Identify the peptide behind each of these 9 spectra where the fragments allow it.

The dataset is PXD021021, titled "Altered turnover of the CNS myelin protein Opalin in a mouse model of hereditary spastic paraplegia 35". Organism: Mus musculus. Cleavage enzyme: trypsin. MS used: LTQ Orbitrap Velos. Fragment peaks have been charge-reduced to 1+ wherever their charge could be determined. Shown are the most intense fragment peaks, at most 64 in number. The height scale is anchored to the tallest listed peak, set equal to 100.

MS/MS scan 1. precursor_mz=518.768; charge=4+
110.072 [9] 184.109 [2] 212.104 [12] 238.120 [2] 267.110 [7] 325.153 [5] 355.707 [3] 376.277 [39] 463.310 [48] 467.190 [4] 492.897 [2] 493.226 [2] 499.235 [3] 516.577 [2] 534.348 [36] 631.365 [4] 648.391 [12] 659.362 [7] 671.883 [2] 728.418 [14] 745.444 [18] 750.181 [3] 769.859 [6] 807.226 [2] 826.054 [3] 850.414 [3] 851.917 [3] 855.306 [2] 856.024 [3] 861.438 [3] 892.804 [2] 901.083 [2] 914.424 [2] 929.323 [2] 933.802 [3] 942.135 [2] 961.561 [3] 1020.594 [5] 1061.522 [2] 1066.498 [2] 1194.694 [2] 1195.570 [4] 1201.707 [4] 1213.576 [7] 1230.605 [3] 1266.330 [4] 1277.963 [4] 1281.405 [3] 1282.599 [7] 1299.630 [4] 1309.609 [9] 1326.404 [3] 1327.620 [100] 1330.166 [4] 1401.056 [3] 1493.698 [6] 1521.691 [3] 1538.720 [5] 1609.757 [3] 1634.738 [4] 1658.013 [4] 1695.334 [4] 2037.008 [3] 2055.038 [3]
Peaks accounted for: 376.277 y1, 463.310 y2, 534.348 y3, 648.391 y4, 745.444 y5, 267.110 b2, 467.190 b4, 914.424 b8, 1213.576 b11, 1327.620 b12, 1538.720 b14, 769.859 b14++, 1609.757 b15, 631.365 y4-NH3, 728.418 y5-NH3, 1195.570 b11-H2O, 1309.609 b12-H2O, 1521.691 b14-NH3, 1299.630 a12, 184.109 int NP-CO, 212.104 int NP, 110.072 imm H
Putative peptide: HEEAPGHRPTTNPNASK(+229.16) - 99%
Elemental formula: C84[13C]4H139N28[15N]O29 | Monoisotopic mass: 2071.0398 Da | Explained intensity: 72% | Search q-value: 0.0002

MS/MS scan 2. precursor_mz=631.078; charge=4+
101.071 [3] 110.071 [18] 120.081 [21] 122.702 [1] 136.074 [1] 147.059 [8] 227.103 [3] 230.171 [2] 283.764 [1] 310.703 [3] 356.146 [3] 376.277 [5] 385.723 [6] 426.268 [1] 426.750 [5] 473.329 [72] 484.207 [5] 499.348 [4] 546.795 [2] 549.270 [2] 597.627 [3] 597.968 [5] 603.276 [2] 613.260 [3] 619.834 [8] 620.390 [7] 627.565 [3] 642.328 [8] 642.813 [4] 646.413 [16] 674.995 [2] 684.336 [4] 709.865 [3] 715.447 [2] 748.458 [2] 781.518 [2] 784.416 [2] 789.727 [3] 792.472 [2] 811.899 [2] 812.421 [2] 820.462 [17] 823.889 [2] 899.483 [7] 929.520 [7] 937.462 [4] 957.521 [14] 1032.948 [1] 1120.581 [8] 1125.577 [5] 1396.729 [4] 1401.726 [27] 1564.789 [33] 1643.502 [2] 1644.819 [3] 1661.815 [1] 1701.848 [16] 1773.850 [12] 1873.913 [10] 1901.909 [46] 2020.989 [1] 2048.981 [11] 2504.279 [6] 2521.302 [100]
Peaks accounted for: 376.277 y1, 473.329 y2, 310.703 y3++, 748.458 y4, 899.483 y5, 1125.577 y7, 619.834 y8++, 1401.726 y9, 1564.789 y10, 1701.848 y11, 674.995 y13+++, 499.348 b3, 646.413 b4, 820.462 b5, 957.521 b6, 1120.581 b7, 642.328 b8++, 1396.729 b9, 1773.850 b12, 1901.909 b13, 2048.981 b14, 929.520 a6, 1873.913 a13, 2020.989 a14, 2521.302 parent, 227.103 int PE, 101.071 imm Q, 110.071 imm H, 120.081 imm F, 136.074 imm Y, 230.171 cleaved tag
Putative peptide: (+229.16)-VLGFC(+71.04)HYYLPEEQFPK(+229.16), carrying a sodium ion in place of a proton (+21.982 Da) at an undetermined site - 90%

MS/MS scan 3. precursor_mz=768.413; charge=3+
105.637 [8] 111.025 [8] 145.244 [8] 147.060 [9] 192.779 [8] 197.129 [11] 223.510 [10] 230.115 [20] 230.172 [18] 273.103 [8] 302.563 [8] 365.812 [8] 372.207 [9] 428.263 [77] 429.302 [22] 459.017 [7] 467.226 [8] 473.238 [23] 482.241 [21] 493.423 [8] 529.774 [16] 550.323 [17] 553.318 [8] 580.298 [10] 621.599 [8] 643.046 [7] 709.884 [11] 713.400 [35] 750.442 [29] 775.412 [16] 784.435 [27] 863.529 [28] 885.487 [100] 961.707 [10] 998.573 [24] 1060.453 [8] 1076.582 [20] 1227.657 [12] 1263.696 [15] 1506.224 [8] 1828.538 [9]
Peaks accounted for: 428.263 y4, 713.400 y7, 784.435 y8, 885.487 y9, 998.573 y10, 1227.657 y12, 429.302 b2, 775.412 b5, 482.241 b7++, 1076.582 b8, 709.884 b11++, 473.238 b7-H2O++, 529.774 b8-H2O++, 580.298 b9-H2O++, 197.129 int PV, 230.115 int TQ, 230.172 cleaved tag
Putative peptide: K(+229.16)AC(+71.04)GDSTLTQITAGLDPVGR - 90%
Elemental formula: C94[13C]4H168N27[15N]O33S | Monoisotopic mass: 2302.2154 Da | Explained intensity: 64% | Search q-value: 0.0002

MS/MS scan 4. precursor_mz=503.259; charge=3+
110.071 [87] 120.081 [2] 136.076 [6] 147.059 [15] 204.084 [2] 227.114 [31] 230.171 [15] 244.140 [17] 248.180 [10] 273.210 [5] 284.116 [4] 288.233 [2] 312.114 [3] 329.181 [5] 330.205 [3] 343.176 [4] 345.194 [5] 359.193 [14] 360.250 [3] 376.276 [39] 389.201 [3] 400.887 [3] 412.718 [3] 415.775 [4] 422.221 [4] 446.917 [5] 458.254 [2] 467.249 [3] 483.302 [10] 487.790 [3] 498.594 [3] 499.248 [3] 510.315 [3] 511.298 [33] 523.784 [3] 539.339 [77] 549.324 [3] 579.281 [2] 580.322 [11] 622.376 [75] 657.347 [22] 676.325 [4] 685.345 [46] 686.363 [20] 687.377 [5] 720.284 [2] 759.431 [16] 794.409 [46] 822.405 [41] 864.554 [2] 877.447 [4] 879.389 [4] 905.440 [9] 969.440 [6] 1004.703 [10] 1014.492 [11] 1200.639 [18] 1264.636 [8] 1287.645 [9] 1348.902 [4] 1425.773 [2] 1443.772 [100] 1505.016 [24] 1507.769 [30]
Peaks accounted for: 376.276 y1, 539.339 y2, 499.248 y5++, 1264.636 y8, 422.221 y8+++, 244.140 b2, 511.298 b5, 685.345 b6, 343.176 b6++, 822.405 b7, 969.440 b8, 622.376 y3-CH4SO, 759.431 y4-CH4SO, 1200.639 y8-CH4SO, 227.114 b2-NH3, 905.440 b8-CH4SO, 483.302 a5, 657.347 a6, 794.409 a7, 1507.769 parent, 284.116 int C(+71.04)H-CO, 312.114 int C(+71.04)H, 110.071 imm H, 136.076 imm Y, 230.171 cleaved tag
Putative peptide: SRPGLC(+71.04)HM(+15.99)YK(+229.16) - 90%
Elemental formula: C62[13C]4H107N18[15N]O17S2 | Monoisotopic mass: 1506.7638 Da | Explained intensity: 67% | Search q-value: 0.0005

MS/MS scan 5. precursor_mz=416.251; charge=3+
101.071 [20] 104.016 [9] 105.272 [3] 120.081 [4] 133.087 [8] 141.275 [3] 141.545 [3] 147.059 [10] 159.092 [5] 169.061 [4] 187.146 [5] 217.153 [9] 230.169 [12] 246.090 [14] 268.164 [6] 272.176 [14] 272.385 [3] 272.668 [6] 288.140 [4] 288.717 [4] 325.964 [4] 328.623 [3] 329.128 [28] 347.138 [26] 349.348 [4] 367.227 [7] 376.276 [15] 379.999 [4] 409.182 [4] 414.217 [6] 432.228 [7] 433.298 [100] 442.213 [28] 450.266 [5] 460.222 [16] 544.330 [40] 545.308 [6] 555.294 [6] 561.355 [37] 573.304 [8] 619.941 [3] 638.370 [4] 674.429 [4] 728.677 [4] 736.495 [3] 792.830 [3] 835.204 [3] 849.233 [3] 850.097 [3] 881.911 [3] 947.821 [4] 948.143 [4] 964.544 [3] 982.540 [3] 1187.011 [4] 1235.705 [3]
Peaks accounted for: 376.276 y1, 433.298 y2, 217.153 y2++, 561.355 y3, 246.090 b2, 347.138 b3, 460.222 b4, 573.304 b5, 544.330 y3-NH3, 272.668 y3-NH3++, 329.128 b3-H2O, 442.213 b4-H2O, 555.294 b5-H2O, 147.059 a1, 432.228 a4, 545.308 a5, 101.071 imm Q, 230.169 cleaved tag
Putative peptide: C(+71.04)ATILLQGK(+229.16) - 99%
Elemental formula: C52[13C]4H100N13[15N]O15S | Monoisotopic mass: 1245.7318 Da | Explained intensity: 70% | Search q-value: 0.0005

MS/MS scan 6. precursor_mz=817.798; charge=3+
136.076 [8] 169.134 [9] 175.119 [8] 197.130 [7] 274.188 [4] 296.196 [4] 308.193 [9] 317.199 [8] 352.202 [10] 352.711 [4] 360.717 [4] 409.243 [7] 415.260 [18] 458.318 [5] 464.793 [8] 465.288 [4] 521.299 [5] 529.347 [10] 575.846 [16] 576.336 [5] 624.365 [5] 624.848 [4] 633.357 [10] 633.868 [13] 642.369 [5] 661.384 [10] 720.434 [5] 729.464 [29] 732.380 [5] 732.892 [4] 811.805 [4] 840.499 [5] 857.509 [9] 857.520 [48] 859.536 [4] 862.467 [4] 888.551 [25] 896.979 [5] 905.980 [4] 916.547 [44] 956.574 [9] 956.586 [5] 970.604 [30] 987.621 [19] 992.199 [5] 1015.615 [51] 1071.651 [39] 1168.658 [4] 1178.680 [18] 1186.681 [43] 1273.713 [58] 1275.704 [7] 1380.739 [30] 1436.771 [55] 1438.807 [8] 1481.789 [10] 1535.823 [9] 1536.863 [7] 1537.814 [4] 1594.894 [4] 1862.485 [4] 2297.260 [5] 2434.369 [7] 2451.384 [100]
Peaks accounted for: 175.119 y1, 274.188 y2, 458.318 y4, 529.347 y5, 729.464 y7, 857.520 y8, 970.604 y9, 1071.651 y10, 521.299 b2, 1380.739 b9, 1481.789 b10, 1594.894 b11, 840.499 y8-NH3, 1168.658 y11-NH3, 352.202 b3-H2O++, 624.848 b8-H2O++, 732.380 b10-H2O++, 732.892 b10-NH3++, 896.979 b13-NH3++, 811.805 parent-H2O+++, 2451.384 parent, 296.196 int PVV, 136.076 imm Y
Putative peptide: (+229.16)-QYK(+72.02)PVVYSNTIQSLAAIVR - 60%; alternatively none of these - 40%

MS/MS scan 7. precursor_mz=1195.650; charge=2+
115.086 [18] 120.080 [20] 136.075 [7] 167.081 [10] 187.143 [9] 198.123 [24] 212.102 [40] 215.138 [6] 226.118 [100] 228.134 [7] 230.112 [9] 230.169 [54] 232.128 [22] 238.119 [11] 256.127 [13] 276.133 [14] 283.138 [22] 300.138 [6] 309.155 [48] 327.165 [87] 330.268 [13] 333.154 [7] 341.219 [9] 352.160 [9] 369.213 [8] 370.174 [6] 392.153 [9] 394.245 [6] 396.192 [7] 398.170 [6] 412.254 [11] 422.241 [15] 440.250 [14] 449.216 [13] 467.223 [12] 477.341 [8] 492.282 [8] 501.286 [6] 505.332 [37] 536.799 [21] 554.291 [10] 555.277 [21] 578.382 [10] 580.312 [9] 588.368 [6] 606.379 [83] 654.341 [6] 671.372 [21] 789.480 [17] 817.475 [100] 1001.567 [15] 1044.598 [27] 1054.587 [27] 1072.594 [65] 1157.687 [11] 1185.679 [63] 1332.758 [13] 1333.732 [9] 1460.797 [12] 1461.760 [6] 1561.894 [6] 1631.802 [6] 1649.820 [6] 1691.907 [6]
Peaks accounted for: 232.128 y2, 671.372 y6, 505.332 b2, 606.379 b3, 817.475 b5, 1001.567 b7, 1072.594 b8, 1185.679 b9, 1332.758 b10, 1460.797 b11, 654.341 y6-NH3, 588.368 b3-H2O, 1054.587 b8-H2O, 330.268 a1, 477.341 a2, 578.382 a3, 789.480 a5, 1044.598 a8, 1157.687 a9, 238.119 int PSA-H2O, 256.127 int PSA, 309.155 int PNP, 327.165 int PQT, 369.213 int PSAI, 440.250 int PQTL, 467.223 int PNPSA, 554.291 int PQTLN, 120.080 imm F, 230.169 cleaved tag
Putative peptide: K(+229.16)FTPNPSAIFQTSAPQTLNV - 95%
Elemental formula: C106[13C]4H173N26[15N]O32 | Monoisotopic mass: 2389.2845 Da | Explained intensity: 64% | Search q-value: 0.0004

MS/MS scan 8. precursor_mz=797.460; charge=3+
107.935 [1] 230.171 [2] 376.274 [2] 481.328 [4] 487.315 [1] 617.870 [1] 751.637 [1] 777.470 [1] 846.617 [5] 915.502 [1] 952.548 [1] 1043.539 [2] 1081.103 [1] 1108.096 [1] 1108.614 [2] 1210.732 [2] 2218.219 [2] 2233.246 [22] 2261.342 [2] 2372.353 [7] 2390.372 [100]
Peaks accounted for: 376.274 y1, 846.617 y3, 481.328 y4++, 617.870 y7++, 952.548 y12++, 2261.342 y13, 487.315 b2, 915.502 b5, 1043.539 b6, 2390.372 parent, 230.171 cleaved tag
Putative peptide: EK(+229.16)NQWQLSADDLK(+229.16)K(+229.16) - 90%
Elemental formula: C98[13C]12H179N24[15N]3O31 | Monoisotopic mass: 2389.3574 Da | Explained intensity: 76% | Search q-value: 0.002

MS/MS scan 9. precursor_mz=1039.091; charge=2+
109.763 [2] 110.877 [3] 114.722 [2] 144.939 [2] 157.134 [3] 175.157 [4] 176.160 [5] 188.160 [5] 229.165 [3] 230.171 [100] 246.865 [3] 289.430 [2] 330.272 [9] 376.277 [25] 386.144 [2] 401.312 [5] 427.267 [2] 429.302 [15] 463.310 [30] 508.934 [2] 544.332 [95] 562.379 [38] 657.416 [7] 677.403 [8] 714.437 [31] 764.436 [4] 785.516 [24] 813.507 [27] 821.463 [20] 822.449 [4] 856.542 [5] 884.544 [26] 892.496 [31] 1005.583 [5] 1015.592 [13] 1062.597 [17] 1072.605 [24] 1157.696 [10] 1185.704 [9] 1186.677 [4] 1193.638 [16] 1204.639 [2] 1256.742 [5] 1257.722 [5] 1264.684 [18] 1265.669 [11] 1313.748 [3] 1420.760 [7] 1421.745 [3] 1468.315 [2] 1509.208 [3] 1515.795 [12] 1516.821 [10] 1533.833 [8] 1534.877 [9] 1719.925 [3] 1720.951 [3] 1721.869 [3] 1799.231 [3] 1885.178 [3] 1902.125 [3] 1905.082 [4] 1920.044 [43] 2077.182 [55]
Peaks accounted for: 376.277 y1, 463.310 y2, 562.379 y3, 677.403 y4, 764.436 y5, 821.463 y6, 892.496 y7, 1005.583 y8, 1062.597 y9, 1193.638 y10, 1264.684 y11, 1420.760 y13, 1719.925 y16, 429.302 b2, 544.332 b3, 657.416 b4, 714.437 b5, 813.507 b6, 884.544 b7, 1015.592 b8, 1072.605 b9, 1185.704 b10, 1256.742 b11, 1313.748 b12, 1515.795 b14, 1516.821 y14-NH3, 330.272 a1, 401.312 a2, 785.516 a6, 1157.696 a10, 2077.182 parent, 230.171 cleaved tag
Putative peptide: K(+229.16)ADIGVAMGIAGSDVSK(+229.16) - 99%
Elemental formula: C84[13C]8H159N21[15N]2O28S | Monoisotopic mass: 2076.1655 Da | Explained intensity: 81% | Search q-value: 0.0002